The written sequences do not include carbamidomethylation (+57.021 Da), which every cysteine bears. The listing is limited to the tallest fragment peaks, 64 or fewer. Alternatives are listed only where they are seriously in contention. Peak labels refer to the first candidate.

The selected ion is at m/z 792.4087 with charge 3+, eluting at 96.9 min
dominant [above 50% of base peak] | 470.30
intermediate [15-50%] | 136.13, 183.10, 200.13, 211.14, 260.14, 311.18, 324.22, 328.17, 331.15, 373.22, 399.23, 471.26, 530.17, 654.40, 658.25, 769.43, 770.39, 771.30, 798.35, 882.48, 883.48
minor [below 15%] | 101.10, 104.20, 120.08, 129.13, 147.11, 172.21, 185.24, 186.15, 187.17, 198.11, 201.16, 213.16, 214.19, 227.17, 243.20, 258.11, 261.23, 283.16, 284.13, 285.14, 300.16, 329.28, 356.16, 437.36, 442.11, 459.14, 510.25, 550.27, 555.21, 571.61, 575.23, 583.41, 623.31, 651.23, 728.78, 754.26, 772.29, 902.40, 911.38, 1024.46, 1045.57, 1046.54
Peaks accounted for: y1 +K (147.11), y2 +L (260.14), y3 +L (373.22), y4 +P (470.30), y5 +L (583.41), y6 +A (654.40), y7 +D (769.43), y8 +I (882.48), y9 +Y (1045.57), y18(2+) (1024.46), b2 +AQ (200.13), b3 +Q (328.17), b4 +A (399.23), b5 +M (530.17), b6 +Q (658.25), b8 +LM (902.40), y3-NH3 (356.16), b7-NH3 (754.26), a3 (300.16), Imm-Y (136.13), y4 isotope (471.26), y7 isotope (770.39)
Best hit: AQQAMQLMQEGNYIDALPLLK, secure, 99%
Modifications: none
Molecular formula: C104H171N27O32S2
Error: +0.7 ppm
Share of listed intensity explained: 52%
Backbone bonds with an ion: 15 of 20
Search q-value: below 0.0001
Measured neutral mass: 2374.204 Da
Order not fixed by the main ion series: A1-Q2, L7-M8, Q9-N12

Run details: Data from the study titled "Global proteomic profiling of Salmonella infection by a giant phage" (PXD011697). Organism of origin: Salmonella phage SPN3US. For digestion, trypsin was used. The instrument in this experiment was Orbitrap Fusion Lumos. Fragment tolerance: 0.5 m/z.